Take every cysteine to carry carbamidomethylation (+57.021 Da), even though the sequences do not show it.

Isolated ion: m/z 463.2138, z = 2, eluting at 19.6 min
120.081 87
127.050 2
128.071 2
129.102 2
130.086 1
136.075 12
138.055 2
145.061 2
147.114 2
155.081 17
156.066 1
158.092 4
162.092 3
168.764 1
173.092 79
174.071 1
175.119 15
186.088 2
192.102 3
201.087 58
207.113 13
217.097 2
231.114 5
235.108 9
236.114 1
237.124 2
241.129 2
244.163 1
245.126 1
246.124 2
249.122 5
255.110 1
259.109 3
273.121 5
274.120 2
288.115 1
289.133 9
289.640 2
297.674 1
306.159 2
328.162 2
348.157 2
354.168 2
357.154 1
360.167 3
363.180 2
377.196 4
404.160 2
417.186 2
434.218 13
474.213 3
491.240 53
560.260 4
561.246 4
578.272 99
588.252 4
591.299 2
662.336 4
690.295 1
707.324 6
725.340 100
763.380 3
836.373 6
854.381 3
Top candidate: AEFSGGAMR
Chance of being right: 0.99
Other contenders: nothing close
Molecular formula: C38H60N12O13S
Precursor mass error: +0.8 ppm
Intensity explained: 85%
Bonds covered: 8 of 8
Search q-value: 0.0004
Protein match: Cytochrome b561 and DOMON domain-containing At3g25290-like (OLEA9_A029057, A0A8S0QED5)
Protein's organism: Olea europaea
Measured neutral mass: 924.413 Da
Order not fixed by the main ion series: none
Matched peaks:
m/z 120.081: imm(F)
m/z 127.050: internal-SG-H2O
m/z 145.061: internal-SG
m/z 158.092: y_1-NH3
m/z 173.092: a_2
m/z 175.119: y_1
m/z 186.088: internal-GGA
m/z 201.087: b_2
m/z 207.113: internal-FS-CO
m/z 217.097: internal-FS-H2O
m/z 235.108: internal-FS
m/z 246.124: y_5²⁺
m/z 273.121: internal-SGGA
m/z 289.133: y_2-NH3
m/z 289.640: y_6²⁺
m/z 306.159: y_2
m/z 348.157: b_3
m/z 354.168: y_7-H2O²⁺
m/z 360.167: y_3-NH3
m/z 377.196: y_3
m/z 434.218: y_4
m/z 474.213: y_5-NH3
m/z 491.240: y_5
m/z 560.260: y_6-H2O
m/z 561.246: y_6-NH3
m/z 578.272: y_6
m/z 707.324: y_7-H2O
m/z 725.340: y_7
m/z 836.373: y_8-H2O
m/z 854.381: y_8

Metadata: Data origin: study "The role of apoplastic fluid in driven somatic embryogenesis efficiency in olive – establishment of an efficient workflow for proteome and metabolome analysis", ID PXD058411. In terms of species, the sample is from Olea europaea subsp. europaea. The sample: strain: cultivar Galega vulgar, embryogenic line; material: conditioned culture medium (secretome). Protein digestion was performed with trypsin. Measurements were performed with Orbitrap Exploris 240 as the instrument.